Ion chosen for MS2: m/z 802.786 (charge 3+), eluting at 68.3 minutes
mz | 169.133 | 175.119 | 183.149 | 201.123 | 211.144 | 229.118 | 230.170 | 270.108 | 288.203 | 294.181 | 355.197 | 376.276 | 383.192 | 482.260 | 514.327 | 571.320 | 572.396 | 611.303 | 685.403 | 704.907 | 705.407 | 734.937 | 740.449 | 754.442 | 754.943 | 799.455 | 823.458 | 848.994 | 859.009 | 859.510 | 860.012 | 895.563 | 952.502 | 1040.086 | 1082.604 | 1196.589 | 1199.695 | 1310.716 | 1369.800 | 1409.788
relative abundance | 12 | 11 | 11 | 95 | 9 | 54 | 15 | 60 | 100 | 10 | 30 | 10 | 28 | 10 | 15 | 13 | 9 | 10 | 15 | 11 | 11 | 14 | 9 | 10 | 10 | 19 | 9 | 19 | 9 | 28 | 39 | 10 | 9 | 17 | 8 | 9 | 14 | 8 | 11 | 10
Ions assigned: 175.119 [y1+], 288.203 [y2+], 571.320 [y5+], 514.327 [y7++], 1199.695 [y9+], 1369.800 [y11+], 685.403 [y11++], 734.937 [y12++], 799.455 [y13++], 848.994 [y14++], 1040.086 [y18++], 229.118 [b2+], 482.260 [b5+], 201.123 [a2+], 270.108 [internal PGD], 383.192 [internal PGDI], 611.303 [internal PGDIVE], 230.170 [tag ion]
Top hit: DIVPGDIVEVAVGDK(tmt)VPADIR
Assignment confidence: strong, 90%
Competing matches: DIVPGDIVEVAVGDK(tmt)VPADLR [very weak, 5%]
Leucine and isoleucine cannot be told apart here.
Mods: a TMT 6/10/11-plex tag on K15 | Formula: C104[13C]4H181N26[15N]O34 | Calculated mass: 2405.3369 Da | Share of listed intensity explained: 65% | Observed mass: 2405.336 Da | Order taken from the database: D1-I2, P4-G5, D6-I7, A11-V12, G13-D14, K15-V16, P17-D19

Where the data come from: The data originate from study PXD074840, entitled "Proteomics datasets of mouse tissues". The origin of the sample is Mus musculus. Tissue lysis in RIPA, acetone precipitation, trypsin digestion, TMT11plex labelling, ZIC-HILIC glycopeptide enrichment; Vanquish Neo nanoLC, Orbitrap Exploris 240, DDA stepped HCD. The sample: strain: C57BL/6N; sex: male and female mixed in TMT set. Proteins were cut into peptides with trypsin. The measurements used Orbitrap Exploris 240 as the mass spectrometer and HCD for fragmentation.